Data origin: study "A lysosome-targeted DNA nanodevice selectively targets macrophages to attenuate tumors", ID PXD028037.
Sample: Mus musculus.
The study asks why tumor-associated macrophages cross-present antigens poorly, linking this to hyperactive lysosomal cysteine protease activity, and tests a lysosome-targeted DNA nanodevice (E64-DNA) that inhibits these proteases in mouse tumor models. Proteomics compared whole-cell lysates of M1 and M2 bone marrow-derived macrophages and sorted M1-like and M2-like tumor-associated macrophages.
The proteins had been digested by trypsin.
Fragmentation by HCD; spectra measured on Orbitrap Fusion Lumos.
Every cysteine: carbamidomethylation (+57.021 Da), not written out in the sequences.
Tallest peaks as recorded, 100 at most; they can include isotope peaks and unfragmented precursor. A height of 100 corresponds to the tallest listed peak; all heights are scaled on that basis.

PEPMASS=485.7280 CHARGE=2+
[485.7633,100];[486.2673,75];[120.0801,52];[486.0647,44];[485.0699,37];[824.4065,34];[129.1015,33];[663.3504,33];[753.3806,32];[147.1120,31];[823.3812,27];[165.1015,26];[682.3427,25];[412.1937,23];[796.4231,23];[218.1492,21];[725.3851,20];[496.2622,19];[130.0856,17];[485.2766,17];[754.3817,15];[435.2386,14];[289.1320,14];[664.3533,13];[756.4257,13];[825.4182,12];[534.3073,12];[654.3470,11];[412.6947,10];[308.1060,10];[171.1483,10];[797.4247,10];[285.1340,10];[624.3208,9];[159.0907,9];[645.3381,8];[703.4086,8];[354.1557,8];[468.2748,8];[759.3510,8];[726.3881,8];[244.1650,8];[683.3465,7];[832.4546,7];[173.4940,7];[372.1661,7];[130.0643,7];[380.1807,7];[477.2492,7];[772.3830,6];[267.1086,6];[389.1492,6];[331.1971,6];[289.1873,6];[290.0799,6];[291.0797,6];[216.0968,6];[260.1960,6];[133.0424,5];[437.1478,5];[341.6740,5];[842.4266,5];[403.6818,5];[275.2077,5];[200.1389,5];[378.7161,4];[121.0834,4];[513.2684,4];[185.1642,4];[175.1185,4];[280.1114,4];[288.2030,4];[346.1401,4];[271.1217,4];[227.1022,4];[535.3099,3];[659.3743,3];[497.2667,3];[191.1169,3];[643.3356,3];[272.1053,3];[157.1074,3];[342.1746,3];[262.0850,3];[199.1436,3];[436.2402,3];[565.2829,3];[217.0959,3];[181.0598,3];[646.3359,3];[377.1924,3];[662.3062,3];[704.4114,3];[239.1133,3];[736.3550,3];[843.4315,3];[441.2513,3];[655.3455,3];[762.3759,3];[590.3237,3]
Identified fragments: [(120.08, "imm F"), (129.10, "y1-H2O+"), (663.35, "y5+"), (147.11, "y1+"), (823.38, "y6+"), (412.19, "y6++"), (130.09, "y1-NH3+"), (435.24, "y3+"), (664.35, "y5+ M+1"), (534.31, "y4+"), (412.69, "y6++ M+1"), (308.11, "b2+"), (645.34, "y5-H2O+"), (389.15, "internal-CEV"), (133.04, "imm C(cam)"), (437.15, "b3+"), (403.68, "y6-NH3++"), (275.21, "y2+"), (121.08, "imm F M+1"), (280.11, "a2+"), (535.31, "y4+ M+1"), (436.24, "y3+ M+1"), (646.34, "y5-H2O+ M+1")]
Rank 1: FCEVCKK [confident]
Modified residues: only the fixed ones
Formula: C41H67N11O12S2
Theoretical neutral mass: 969.4412 Da
Precursor mass error: +0.2 ppm
Bond coverage: 6 of 6
Protein match: Prosaposin (Psap, Q61207)
Precursor neutral mass: 969.441 Da
Residues whose order the peaks leave open: none